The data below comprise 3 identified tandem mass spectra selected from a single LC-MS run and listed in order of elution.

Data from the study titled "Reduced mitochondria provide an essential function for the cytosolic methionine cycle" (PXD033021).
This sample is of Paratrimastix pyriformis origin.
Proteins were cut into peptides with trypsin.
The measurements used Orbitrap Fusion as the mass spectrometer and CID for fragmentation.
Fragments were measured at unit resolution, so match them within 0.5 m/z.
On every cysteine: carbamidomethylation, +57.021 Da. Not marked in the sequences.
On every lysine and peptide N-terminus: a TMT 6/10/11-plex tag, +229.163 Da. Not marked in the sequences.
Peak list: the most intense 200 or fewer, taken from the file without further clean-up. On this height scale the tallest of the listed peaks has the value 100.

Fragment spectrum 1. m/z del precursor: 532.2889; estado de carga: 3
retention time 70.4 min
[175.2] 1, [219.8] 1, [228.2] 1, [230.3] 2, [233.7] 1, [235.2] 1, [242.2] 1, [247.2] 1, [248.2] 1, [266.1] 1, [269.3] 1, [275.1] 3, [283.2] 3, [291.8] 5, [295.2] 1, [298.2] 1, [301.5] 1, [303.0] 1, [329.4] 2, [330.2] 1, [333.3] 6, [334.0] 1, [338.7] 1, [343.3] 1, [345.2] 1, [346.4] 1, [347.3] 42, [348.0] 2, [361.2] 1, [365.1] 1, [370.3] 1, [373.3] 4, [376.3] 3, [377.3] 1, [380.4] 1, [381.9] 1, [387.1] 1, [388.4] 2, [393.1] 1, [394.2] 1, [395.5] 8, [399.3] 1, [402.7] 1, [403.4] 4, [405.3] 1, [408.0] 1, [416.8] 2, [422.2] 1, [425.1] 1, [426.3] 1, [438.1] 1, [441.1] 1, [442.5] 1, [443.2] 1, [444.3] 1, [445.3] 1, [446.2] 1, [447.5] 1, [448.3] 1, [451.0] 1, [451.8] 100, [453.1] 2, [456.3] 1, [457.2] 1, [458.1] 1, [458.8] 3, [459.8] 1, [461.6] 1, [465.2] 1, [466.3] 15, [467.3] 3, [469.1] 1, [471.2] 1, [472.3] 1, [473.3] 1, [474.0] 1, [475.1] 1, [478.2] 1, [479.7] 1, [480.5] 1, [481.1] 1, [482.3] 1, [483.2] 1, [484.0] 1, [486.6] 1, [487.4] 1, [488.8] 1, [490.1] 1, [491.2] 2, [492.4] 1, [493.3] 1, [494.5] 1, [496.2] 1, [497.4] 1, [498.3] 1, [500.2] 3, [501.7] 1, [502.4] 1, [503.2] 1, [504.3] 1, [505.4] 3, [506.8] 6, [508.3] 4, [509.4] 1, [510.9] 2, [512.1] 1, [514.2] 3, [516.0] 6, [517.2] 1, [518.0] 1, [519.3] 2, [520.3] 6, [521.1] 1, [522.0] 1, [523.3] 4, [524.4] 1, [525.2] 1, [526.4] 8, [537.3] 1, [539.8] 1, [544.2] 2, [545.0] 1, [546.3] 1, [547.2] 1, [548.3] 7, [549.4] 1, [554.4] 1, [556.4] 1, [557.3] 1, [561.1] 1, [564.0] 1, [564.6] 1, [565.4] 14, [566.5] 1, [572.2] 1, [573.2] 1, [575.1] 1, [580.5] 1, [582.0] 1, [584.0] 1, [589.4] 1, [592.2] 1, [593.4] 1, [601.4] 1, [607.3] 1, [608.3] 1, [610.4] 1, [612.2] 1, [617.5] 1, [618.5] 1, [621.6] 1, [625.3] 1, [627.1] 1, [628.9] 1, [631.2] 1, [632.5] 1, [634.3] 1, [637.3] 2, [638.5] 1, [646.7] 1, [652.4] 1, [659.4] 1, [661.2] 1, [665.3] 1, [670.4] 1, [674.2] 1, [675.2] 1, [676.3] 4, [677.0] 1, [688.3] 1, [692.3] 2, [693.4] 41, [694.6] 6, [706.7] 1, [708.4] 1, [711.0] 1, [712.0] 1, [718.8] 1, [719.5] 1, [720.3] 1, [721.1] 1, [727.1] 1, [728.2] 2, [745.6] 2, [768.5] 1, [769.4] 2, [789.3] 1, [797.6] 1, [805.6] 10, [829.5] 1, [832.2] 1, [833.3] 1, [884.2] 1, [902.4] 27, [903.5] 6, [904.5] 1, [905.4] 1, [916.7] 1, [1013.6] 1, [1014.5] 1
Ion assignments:
m/z 508.3: y(4)
m/z 805.6: y(7) +PAE
m/z 403.4: y(7)++
m/z 902.4: y(8) +P
m/z 451.8: y(8)++
m/z 516.0: y(9)++ +Q
m/z 466.3: b(2) +VH
m/z 283.2: b(3)++ +V
m/z 693.4: b(4) +Q
m/z 347.3: b(4)++
m/z 395.5: b(5)++ +P
m/z 506.8: y(9)-H2O++
m/z 565.4: b(3) or y(10)++
m/z 526.4: precursor-H2O+++
m/z 467.3: b(2) isotope
m/z 509.4: y(4) isotope
m/z 694.6: b(4) isotope
m/z 903.5: y(8) isotope
Peptide candidates: {"VHVQPPAEFGER": 0.99}
Protein's organism: Paratrimastix pyriformis
Order not fixed by the main ion series: V1-H2, P6-E8, F9-R12

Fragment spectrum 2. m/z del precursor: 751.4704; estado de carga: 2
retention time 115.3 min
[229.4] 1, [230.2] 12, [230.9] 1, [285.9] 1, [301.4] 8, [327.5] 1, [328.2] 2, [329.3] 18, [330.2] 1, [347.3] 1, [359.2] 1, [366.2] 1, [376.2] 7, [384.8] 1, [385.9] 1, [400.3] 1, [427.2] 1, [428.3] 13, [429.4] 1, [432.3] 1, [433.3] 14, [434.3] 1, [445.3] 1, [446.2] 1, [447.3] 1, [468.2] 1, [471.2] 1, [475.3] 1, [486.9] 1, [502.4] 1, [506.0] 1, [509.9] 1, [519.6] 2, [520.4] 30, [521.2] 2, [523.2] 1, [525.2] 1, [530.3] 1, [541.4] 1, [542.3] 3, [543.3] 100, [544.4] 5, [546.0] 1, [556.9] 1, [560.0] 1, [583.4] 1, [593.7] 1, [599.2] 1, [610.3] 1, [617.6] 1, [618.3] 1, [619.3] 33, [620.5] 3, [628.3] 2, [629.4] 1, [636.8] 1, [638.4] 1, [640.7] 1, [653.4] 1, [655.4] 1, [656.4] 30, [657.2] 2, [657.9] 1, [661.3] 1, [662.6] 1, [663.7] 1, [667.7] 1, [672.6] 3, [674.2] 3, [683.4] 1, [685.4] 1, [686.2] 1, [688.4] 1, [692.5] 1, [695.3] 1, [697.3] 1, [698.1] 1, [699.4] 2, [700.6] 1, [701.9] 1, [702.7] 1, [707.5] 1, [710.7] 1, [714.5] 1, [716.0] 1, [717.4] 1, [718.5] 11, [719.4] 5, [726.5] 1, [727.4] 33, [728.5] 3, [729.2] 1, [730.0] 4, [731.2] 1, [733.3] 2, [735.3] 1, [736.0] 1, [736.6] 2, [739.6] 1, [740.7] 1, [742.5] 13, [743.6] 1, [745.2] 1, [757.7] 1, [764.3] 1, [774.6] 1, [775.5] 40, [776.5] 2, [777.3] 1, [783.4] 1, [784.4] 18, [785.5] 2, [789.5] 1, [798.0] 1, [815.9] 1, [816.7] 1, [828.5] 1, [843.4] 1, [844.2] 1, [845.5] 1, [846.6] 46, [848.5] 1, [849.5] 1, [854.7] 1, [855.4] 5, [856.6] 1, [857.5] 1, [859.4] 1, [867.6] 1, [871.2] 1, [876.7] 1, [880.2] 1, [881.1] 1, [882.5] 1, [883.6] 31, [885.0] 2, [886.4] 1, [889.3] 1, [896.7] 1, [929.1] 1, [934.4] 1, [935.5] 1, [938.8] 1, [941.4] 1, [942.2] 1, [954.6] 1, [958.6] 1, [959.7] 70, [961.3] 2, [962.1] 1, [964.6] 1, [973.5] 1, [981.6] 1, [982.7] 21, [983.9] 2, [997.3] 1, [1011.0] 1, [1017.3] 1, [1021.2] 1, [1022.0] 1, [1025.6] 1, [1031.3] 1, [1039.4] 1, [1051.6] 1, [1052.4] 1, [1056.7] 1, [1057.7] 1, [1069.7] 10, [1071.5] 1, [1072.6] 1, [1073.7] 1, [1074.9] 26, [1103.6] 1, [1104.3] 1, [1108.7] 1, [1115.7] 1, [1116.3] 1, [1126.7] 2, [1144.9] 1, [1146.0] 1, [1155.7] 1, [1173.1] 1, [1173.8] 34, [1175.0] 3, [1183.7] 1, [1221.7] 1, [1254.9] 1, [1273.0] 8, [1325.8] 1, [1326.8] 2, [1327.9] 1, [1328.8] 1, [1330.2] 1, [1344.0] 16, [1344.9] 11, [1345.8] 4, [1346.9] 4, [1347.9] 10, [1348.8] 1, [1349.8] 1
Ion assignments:
m/z 376.2: y(1) +K
m/z 433.3: y(2) +G
m/z 520.4: y(3) +S
m/z 619.3: y(4) +V
m/z 718.5: y(5) +V
m/z 775.5: y(6) +G
m/z 846.6: y(7) +A
m/z 959.7: y(8) +I
m/z 1173.8: y(10) +VD
m/z 329.3: b(1) +V
m/z 428.3: b(2) +V
m/z 543.3: b(3) +D
m/z 656.4: b(4) +I
m/z 727.4: b(5) +A
m/z 784.4: b(6) +G
m/z 883.6: b(7) +V
m/z 982.7: b(8) +V
m/z 1069.7: b(9) +S
m/z 301.4: a(1)
m/z 628.3: a(4)
m/z 742.5: precursor-H2O++
m/z 429.4: b(2) isotope
m/z 434.3: y(2) isotope
m/z 521.2: y(3) isotope
m/z 544.4: b(3) isotope
m/z 620.5: y(4) isotope
m/z 657.2: b(4) isotope
m/z 719.4: y(5) isotope
m/z 728.5: b(5) isotope
m/z 776.5: y(6) isotope
m/z 785.5: b(6) isotope
m/z 1175.0: y(10) isotope
Peptide candidates: {"VVDIAGVVSGK": 0.99}
Protein's organism: Paratrimastix pyriformis
Order not fixed by the main ion series: none

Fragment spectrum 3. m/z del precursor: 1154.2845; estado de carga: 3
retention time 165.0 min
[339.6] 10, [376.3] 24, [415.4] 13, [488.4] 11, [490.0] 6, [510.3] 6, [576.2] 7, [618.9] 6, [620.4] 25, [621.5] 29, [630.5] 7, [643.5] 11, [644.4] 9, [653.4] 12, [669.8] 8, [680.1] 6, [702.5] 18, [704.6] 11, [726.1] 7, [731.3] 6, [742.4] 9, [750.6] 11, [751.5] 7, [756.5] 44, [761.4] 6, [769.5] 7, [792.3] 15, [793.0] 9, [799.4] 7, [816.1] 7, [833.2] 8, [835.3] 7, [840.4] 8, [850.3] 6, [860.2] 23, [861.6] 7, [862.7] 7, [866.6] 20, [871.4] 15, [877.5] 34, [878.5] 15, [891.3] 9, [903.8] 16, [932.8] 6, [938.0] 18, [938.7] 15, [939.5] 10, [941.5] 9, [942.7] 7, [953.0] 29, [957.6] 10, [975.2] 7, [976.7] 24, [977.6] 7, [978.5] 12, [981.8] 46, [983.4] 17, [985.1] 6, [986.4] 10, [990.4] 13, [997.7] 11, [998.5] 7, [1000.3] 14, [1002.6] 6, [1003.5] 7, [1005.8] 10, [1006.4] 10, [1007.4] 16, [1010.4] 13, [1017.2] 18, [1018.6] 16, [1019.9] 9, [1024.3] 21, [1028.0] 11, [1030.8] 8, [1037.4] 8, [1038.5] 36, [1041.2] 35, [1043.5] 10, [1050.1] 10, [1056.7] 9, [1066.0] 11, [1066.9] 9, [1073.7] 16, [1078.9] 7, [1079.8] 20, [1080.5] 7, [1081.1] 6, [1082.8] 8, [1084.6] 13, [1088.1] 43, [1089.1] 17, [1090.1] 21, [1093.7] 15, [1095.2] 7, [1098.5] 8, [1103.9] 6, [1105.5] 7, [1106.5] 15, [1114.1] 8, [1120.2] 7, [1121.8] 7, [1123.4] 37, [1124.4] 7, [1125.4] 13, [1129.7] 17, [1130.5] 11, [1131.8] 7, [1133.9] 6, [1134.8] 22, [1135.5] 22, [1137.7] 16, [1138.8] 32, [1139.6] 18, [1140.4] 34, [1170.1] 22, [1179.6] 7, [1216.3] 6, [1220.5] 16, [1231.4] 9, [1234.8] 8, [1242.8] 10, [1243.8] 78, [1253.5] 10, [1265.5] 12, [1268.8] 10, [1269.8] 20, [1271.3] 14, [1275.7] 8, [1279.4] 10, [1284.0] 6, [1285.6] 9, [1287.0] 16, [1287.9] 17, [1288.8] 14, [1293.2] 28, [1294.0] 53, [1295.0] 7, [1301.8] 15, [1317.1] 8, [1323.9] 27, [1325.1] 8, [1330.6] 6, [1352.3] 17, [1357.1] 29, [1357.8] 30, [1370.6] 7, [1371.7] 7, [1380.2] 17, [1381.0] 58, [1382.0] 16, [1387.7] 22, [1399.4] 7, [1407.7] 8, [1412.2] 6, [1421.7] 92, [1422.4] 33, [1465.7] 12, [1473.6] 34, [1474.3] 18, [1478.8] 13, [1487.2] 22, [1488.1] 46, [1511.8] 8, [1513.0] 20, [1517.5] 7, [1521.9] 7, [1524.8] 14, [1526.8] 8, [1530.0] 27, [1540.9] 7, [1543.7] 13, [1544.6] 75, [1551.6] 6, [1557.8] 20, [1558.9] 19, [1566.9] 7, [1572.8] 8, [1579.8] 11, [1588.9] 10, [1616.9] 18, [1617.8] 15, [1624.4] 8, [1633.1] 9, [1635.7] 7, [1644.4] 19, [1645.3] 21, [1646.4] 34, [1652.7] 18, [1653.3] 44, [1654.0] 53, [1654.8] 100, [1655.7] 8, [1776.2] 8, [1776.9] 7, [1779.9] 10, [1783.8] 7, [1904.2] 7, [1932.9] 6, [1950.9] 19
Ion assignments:
m/z 376.3: y(1) +K
m/z 620.4: y(3) +ML
m/z 877.5: y(5) +QE
m/z 1123.4: y(7) +FV
m/z 1387.7: y(9) +TY
m/z 1557.8: y(11) +GL
m/z 1380.2: y(23)++
m/z 1473.6: y(24)++ +W
m/z 415.4: b(2) +GQ
m/z 702.5: b(4) +TW
m/z 1129.7: b(9)
m/z 1285.6: b(10) +R
m/z 643.5: b(10)++
m/z 1511.8: b(12) +PE
m/z 756.5: b(12)++
m/z 792.3: b(13)++ +A
m/z 1904.2: b(16) +TGY
m/z 1088.1: b(19)++ +GLT
m/z 1540.9: y(11)-NH3
m/z 799.4: b(6)-NH3
m/z 488.4: a(3)
m/z 976.7: y(6) or y(24)-H2O+++
m/z 878.5: y(5) isotope
m/z 1124.4: y(7) isotope
m/z 1558.9: y(11) isotope
Peptide candidates: {"GQTWGGSLIRPEATGYGLTYFVQEMLK": 0.99}
Order not fixed by the main ion series: G1-Q2, G5-I9, P11-E12, T14-Y16, G17-L18, F21-V22, Q23-E24, M25-L26